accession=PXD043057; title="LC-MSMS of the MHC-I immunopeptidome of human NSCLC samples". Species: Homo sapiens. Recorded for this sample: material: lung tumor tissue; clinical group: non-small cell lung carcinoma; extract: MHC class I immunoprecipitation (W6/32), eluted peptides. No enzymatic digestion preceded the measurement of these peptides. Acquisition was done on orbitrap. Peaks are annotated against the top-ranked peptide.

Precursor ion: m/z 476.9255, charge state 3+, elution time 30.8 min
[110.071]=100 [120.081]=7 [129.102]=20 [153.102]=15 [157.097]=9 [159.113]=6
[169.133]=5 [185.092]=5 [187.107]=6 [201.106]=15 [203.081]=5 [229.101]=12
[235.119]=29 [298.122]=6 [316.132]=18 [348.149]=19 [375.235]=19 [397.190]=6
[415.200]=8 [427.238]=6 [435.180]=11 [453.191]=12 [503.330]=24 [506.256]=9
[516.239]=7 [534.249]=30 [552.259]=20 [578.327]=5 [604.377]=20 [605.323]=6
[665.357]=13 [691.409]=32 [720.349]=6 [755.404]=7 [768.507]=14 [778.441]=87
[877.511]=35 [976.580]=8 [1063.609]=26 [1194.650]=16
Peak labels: 375.24 y3 +SRL; 503.33 y4 +K; 604.38 y5 +T; 691.41 y6 +S; 778.44 y7 +S; 877.51 y8 +V; 976.58 y9 +V; 1063.61 y10 +S; 1194.65 y11 +M; 235.12 b2 +HP; 453.19 b4 +MS; 552.26 b5 +V; 348.15 b3-H2O; 435.18 b4-H2O; 534.25 b5-H2O; 720.35 b7-H2O; 159.11 int(SV-CO); 187.11 int(SV); 201.11 int(PM-CO); 229.10 int(PM); 298.12 int(PMS-H2O); 316.13 int(PMS); 415.20 int(PMSV); 110.07 imm. H
First choice: HPMSVVSSTKSRL (confidence 99%)
Modifications: none
Theoretical neutral mass: 1427.7555 Da
Explained intensity: 80%
Bond coverage: 9 of 12
Protein: Nicotinamide/nicotinic acid mononucleotide adenylyltransferase 2 (NMNAT2, Q9BZQ4)
Location: 263-275
Order taken from the database: H1-P2, S11-L13